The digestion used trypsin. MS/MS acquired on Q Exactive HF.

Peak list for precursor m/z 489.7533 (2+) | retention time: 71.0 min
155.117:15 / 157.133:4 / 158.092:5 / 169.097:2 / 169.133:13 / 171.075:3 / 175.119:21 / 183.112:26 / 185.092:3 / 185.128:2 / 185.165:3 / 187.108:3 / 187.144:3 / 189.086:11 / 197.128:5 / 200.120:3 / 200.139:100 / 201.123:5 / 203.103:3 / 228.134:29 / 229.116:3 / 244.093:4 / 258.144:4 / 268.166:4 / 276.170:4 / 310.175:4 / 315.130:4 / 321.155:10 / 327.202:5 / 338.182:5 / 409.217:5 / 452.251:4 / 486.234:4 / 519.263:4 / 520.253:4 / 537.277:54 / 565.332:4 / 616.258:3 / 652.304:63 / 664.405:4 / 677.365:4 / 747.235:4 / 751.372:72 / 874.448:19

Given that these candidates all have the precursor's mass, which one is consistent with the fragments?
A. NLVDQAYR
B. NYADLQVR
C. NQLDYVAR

Result: A, NLVDQAYR. Looking at matched b and y ions, we get 8 for A, 1 for B and 1 for C.

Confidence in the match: secure, 99%
Assignments:
y1: 175.119
y2: 338.182
y3: 409.217
y4: 537.277
y5: 652.304
y6: 751.372
b2: 228.134
b3: 327.202
y1-NH3: 158.092
y2-NH3: 321.155
y4-H2O: 519.263
y4-NH3: 520.253
b3-NH3: 310.175
a2: 200.139
DQ internal: 244.093
DQA internal: 315.130